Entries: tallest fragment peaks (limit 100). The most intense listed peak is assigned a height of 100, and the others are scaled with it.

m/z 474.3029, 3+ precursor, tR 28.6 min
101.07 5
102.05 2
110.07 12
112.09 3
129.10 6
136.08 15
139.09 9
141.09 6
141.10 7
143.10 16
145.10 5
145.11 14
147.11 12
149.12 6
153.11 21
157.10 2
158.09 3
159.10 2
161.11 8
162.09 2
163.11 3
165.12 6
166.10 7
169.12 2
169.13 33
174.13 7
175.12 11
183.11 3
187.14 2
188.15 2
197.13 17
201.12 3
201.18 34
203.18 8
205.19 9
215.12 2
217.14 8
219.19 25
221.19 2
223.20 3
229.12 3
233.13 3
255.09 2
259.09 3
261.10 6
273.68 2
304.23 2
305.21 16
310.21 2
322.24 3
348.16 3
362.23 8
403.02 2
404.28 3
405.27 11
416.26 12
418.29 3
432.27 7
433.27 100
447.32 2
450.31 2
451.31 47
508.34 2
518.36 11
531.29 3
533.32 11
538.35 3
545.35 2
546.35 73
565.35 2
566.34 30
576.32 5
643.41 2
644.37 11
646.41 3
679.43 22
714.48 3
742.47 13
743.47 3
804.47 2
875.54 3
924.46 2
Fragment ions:
mz,ion
451.31,y1 +K[+304.2054]
566.34,y2 +D
679.43,y3 +L
875.54,y5 +PV
433.27,b1 +[+304.2054]-Q
546.35,b2 +L
643.41,b3 +P
742.47,b4 +V
405.27,a1
518.36,a2
714.48,a4
310.21,int(LPV)
101.07,imm Q
Suggested sequence: [+304.2054]-QLPVLDK[+304.2054] (confident)
Formula: C51[13C]14H113N15[15N]2O17
Theoretical neutral mass: 1419.8911 Da
Error: -3.0 ppm
Cleavages seen: 6 of 6
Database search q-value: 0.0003
Species: Ctenopharyngodon idella
Observed mass: 1419.887 Da
Residues whose order the peaks leave open: none

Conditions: The proteins had been digested by trypsin. Mass spectrometer: Q Exactive.